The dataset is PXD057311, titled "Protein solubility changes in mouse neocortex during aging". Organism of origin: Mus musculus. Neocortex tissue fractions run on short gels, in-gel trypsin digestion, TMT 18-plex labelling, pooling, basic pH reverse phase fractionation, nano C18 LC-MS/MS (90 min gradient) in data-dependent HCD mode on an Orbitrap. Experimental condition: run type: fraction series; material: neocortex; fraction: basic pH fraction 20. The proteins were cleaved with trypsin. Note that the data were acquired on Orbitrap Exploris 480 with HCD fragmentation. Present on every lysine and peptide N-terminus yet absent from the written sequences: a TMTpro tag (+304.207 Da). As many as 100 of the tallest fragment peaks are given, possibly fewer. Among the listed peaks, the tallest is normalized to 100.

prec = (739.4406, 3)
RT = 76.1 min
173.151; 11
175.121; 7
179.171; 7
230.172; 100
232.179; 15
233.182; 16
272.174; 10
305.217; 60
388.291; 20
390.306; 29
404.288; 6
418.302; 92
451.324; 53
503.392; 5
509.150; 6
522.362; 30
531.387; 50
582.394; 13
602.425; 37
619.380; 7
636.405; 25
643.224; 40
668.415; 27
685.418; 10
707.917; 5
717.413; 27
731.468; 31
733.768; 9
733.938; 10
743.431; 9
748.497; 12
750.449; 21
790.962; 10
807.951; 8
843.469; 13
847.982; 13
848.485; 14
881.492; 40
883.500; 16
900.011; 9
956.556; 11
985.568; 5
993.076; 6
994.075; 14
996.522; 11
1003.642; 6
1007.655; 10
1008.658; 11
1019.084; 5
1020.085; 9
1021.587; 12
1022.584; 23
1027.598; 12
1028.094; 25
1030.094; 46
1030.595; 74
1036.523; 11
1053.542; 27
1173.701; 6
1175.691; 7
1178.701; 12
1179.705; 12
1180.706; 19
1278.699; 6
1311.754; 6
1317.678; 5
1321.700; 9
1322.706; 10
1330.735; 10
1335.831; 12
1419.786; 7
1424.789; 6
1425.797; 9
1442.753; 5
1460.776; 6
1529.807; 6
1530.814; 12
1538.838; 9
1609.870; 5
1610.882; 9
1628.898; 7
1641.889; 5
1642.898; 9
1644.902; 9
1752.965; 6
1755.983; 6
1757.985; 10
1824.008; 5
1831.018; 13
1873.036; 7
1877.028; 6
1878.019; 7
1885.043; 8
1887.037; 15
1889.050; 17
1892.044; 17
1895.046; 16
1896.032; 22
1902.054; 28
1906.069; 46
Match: LLAEKGDMNNAK (confidence 0.99)
Elemental formula: C78[13C]21H169N19[15N]6O28S; Monoisotopic mass: 2215.2816 Da; Intensity explained: 41%; Bond coverage: 11 of 11; From protein: Cleavage stimulation factor subunit 3 (Cstf3, Q99LI7); Residues: 307-318; Organism: Mus musculus; Measured neutral mass: 2215.300 Da; Order not fixed by the main ion series: none
Annotation: 305.217 -> cleaved tag; 390.306 -> a1; 418.302 -> b1; 451.324 -> y1; 503.392 -> a2; 522.362 -> y2; 531.387 -> b2; 582.394 -> b5^2; 602.425 -> b3; 619.380 -> y3-NH3; 636.405 -> y3; 668.415 -> b7^2; 731.468 -> b4; 733.768 -> p-NH3^3; 733.938 -> b8^2; 743.431 -> y8^2; 750.449 -> y4; 790.962 -> b9^2; 807.951 -> y9^2; 843.469 -> y10^2; 847.982 -> b10^2; 848.485 -> b10^2 iso1; 881.492 -> y5; 883.500 -> b11^2; 900.011 -> y11^2; 996.522 -> y6; 1036.523 -> y7-NH3; 1053.542 -> y7; 1335.831 -> b7